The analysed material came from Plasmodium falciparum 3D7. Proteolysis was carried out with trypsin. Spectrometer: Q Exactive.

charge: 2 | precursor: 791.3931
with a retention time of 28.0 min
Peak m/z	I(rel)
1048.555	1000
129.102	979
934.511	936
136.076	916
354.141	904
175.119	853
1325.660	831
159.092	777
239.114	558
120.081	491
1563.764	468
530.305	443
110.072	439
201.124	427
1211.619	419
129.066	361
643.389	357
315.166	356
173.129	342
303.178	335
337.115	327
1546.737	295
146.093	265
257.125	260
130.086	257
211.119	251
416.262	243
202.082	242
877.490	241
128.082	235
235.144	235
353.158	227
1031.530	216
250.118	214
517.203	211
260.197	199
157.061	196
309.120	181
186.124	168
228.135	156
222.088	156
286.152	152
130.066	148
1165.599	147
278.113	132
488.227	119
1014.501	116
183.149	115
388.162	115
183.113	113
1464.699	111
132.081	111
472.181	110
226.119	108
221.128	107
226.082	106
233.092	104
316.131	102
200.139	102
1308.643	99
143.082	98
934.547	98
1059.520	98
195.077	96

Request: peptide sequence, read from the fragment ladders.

The neutral mass is 1580.772 Da for the 2+ precursor at m/z 791.3931.

y series, C-terminal residue first, counted from water plus a proton (19.018):
y1 175.119: +156.101 = R
y2 303.178: +128.059 = Q
y3 416.262: +113.084 = L/I
y4 530.305: +114.043 = N
y5 643.389: +113.084 = L/I
y7 877.490: +234.101 = a gap (could be A + Y, or F + S, or H + P, in either order)
y8 934.511: +57.021 = G
y9 1048.555: +114.044 = N
y10 1211.619: +163.064 = Y
y11 1325.660: +114.041 = N
Taking the last y ion from MH+ leaves 256.12 = a gap consistent with Q + Q

So far the sequence reads <256.12>NYNG<234.101>LNLQR, with masses in place of the unread parts. Any L could be I.

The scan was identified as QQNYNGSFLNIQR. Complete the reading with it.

QQ accounts for the 256.12 gap (calc. 256.117).
SF accounts for the 234.101 gap (calc. 234.100).
Total: 1580.770 Da calculated, 1580.772 Da from the precursor.

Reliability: 0.99
Fragment assignments: [(175.119, "y1"), (303.178, "y2"), (416.262, "y3"), (530.305, "y4"), (643.389, "y5"), (877.490, "y7"), (934.511, "y8"), (1048.555, "y9"), (1211.619, "y10"), (1325.660, "y11"), (257.125, "b2"), (286.152, "y2-NH3"), (1031.530, "y9-NH3"), (1308.643, "y11-NH3"), (239.114, "b2-H2O"), (353.158, "b3-H2O"), (354.141, "b3-NH3"), (517.203, "b4-NH3"), (200.139, "int LN-CO"), (228.135, "int LN"), (250.118, "int NY-CO"), (278.113, "int NY"), (120.081, "immonium F"), (136.076, "immonium Y")]